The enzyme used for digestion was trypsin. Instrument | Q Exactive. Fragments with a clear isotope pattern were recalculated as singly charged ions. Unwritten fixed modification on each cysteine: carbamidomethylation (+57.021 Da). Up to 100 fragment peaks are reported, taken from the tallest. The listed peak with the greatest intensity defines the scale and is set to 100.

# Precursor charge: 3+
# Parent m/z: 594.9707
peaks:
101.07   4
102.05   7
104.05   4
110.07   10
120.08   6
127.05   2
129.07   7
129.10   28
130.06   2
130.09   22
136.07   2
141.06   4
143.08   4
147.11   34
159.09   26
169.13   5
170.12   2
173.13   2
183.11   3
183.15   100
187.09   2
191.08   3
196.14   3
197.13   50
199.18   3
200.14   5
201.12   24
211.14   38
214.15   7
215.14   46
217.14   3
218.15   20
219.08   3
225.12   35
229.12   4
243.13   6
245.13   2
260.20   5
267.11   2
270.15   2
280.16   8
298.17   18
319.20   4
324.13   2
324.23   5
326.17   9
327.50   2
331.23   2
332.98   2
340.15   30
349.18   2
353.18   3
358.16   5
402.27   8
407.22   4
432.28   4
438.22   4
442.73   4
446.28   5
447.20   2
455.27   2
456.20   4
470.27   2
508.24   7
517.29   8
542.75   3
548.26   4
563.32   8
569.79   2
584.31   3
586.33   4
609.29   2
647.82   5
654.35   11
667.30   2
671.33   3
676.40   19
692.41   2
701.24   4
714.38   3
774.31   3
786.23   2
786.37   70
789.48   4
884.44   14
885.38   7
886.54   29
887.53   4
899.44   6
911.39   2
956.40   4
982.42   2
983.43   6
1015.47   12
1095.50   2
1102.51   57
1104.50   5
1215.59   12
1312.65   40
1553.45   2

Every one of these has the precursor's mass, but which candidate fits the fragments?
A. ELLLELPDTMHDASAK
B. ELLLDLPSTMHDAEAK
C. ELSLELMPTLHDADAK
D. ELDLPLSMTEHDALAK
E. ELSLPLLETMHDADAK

Option D: ELDLPLSMTEHDALAK.

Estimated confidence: 99%
Marked peaks: a1 (102.05); imm(M) (104.05); imm(H) (110.07); y1-18 (129.10); y1-17 (130.09); y1 (147.11); internal LP-28 (183.15); internal SM-28 (191.08); y2-18 (200.14); y2-17 (201.12); internal LP (211.14); a2 (215.14); y2 (218.15); internal SM (219.08); b2-18 (225.12); internal LD (229.12); b2 (243.13); internal EH (267.11); internal PLS-18 (280.16); internal PLS (298.17); internal HDA (324.13); internal LPL (324.23); internal DLP (326.17); y3 (331.23); b3-18 (340.15); b3 (358.16); y4 (402.27); y8^2 (442.73); y9^2 (508.24); y5 (517.29); y10-18^2 (542.75); y12-18^2 (647.82); y6 (654.35); y8 (884.44); b8 (899.44); y9 (1015.47); y10 (1102.51); y11 (1215.59); y12 (1312.65)